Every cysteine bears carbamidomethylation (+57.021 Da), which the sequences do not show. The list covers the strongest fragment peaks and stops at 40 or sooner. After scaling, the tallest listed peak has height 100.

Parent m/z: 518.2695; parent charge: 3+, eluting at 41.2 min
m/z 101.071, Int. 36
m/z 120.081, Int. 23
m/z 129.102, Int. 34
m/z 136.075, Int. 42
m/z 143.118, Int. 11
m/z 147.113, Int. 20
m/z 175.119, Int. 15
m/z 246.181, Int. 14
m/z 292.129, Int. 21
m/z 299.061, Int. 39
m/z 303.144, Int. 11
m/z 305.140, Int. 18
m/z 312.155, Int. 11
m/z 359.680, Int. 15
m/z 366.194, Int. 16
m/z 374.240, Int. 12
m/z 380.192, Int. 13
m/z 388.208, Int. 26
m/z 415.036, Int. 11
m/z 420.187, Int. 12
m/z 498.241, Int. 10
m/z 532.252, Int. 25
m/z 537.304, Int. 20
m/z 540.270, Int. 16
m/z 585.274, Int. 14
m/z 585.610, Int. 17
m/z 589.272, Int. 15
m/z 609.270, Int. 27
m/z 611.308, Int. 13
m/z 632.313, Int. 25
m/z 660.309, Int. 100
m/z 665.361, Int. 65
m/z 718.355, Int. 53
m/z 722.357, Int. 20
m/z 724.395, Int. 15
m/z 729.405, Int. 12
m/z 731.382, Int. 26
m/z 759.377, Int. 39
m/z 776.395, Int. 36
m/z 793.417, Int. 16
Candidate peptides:
- THQNQLLPTCNVK (90%)
PTMs: only the fixed ones; Elemental formula: C65H109N21O21S; Backbone bonds with an ion: 5 of 12; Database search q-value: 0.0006; Precursor neutral mass: 1551.787 Da; Order not shown by the fragments: T1-Q5, P8-N11
Peak assignments:
m/z 101.071, Int. 36 Q immonium
m/z 120.081, Int. 23 unassigned
m/z 129.102, Int. 34 y1-H2O
m/z 136.075, Int. 42 unassigned
m/z 143.118, Int. 11 unassigned
m/z 147.113, Int. 20 y1
m/z 175.119, Int. 15 unassigned
m/z 246.181, Int. 14 y2
m/z 292.129, Int. 21 unassigned
m/z 299.061, Int. 39 unassigned
m/z 303.144, Int. 11 unassigned
m/z 305.140, Int. 18 b5^2
m/z 312.155, Int. 11 unassigned
m/z 359.680, Int. 15 y6^2
m/z 366.194, Int. 16 unassigned
m/z 374.240, Int. 12 unassigned
m/z 380.192, Int. 13 unassigned
m/z 388.208, Int. 26 unassigned
m/z 415.036, Int. 11 unassigned
m/z 420.187, Int. 12 unassigned
m/z 498.241, Int. 10 unassigned
m/z 532.252, Int. 25 unassigned
m/z 537.304, Int. 20 unassigned
m/z 540.270, Int. 16 unassigned
m/z 585.274, Int. 14 unassigned
m/z 585.610, Int. 17 unassigned
m/z 589.272, Int. 15 unassigned
m/z 609.270, Int. 27 b5
m/z 611.308, Int. 13 unassigned
m/z 632.313, Int. 25 unassigned
m/z 660.309, Int. 100 unassigned
m/z 665.361, Int. 65 unassigned
m/z 718.355, Int. 53 y6
m/z 722.357, Int. 20 b6
m/z 724.395, Int. 15 unassigned
m/z 729.405, Int. 12 unassigned
m/z 731.382, Int. 26 unassigned
m/z 759.377, Int. 39 unassigned
m/z 776.395, Int. 36 unassigned
m/z 793.417, Int. 16 unassigned

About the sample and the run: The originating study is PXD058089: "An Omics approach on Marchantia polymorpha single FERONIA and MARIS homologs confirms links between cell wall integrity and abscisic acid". The material is from Marchantia polymorpha. Sample details: run type: fraction series; material: thallus with rhizoids; pooled conditions: Tak-1, Tak-2, Mpfer-1, Mpmri-1; extract: strong cation exchange fractionation; fraction: SCX fraction 8. Enzyme: trypsin. Mass spectrometer: Q Exactive Plus. Fragmentation method: HCD.